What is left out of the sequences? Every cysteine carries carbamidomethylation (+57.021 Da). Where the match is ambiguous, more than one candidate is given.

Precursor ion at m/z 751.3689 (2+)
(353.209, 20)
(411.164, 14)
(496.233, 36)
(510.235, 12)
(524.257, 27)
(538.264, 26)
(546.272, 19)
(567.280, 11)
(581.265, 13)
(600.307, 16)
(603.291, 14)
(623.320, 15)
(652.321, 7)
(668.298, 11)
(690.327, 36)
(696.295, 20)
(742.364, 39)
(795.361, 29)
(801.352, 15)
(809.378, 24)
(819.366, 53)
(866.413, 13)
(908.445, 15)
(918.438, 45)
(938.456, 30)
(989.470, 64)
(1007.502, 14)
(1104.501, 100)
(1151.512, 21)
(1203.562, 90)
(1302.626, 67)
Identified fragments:
546.272,y5
603.291,y6
690.327,y7
819.366,y8
918.438,y9
989.470,y10
1104.501,y11
1203.562,y12
1302.626,y13
801.352,y8-H2O
496.233,b5-NH3
567.280,b6-NH3
938.456,b10-H2O
538.264,b11-H2O 2+
623.320,b13-H2O 2+
652.321,b14-NH3 2+
742.364,prec-H2O 2+
411.164,int(ESGH)
Top hit: QAVVDAVESGHIGGY (confidence 99%)
Modified residues: none
Chemical formula: C65H100N18O23
Calculated monoisotopic mass: 1500.7209 Da
Matched intensity: 74%
Bond coverage: 9 of 14
Measured neutral mass: 1500.723 Da
Cleavage: one end was not made by the enzyme

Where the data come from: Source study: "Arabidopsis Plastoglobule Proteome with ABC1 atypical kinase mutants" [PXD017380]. The sample was prepared from Arabidopsis thaliana. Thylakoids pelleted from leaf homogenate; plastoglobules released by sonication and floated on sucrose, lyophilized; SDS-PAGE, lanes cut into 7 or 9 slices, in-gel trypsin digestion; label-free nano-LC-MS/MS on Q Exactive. Recorded for this sample: strain: Col-0; time: 2.5 weeks growth; medium: soil, 16 hour photoperiod. The peptides result from digestion with trypsin. Measured on Q Exactive.